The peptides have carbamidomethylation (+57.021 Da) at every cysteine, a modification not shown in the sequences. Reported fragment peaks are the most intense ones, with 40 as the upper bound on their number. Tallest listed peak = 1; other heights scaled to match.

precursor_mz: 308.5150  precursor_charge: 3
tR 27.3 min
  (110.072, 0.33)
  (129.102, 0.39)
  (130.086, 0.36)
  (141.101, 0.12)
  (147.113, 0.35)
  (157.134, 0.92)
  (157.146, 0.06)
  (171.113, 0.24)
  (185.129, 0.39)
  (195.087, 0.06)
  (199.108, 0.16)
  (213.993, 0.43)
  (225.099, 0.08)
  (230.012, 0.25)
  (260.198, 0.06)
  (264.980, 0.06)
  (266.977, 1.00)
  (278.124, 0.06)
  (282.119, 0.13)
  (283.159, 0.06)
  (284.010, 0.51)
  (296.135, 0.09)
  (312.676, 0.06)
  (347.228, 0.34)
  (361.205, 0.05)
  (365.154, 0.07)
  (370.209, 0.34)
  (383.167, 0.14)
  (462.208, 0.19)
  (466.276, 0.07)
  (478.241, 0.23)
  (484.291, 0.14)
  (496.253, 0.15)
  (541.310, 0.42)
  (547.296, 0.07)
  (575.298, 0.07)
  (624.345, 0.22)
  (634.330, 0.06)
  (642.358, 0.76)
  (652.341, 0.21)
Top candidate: IAPTGHSLK
Estimated confidence: almost certain
Alternatives: none in contention
Modifications: none
Formula: C41H70N12O12
Mass error: -0.5 ppm
Share of listed intensity explained: 63%
Bond coverage: 7 of 8
Peaks accounted for:
mz,ion
110.07,H immonium
129.10,y1-H2O
130.09,y1-NH3
147.11,y1
157.13,a2
171.11,internal PT-CO
185.13,b2
195.09,internal GH
199.11,internal PT
225.10,internal HS
260.20,y2
278.12,internal TGH-H2O
282.12,internal GHS
296.14,internal TGH
312.68,y6-H2O++
347.23,y3
361.21,y7-H2O++
370.21,y7++
383.17,internal TGHS
466.28,y4-H2O
484.29,y4
541.31,y5
624.35,y6-H2O
642.36,y6

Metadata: The sample was taken from Homo sapiens. Dissociation method: HCD.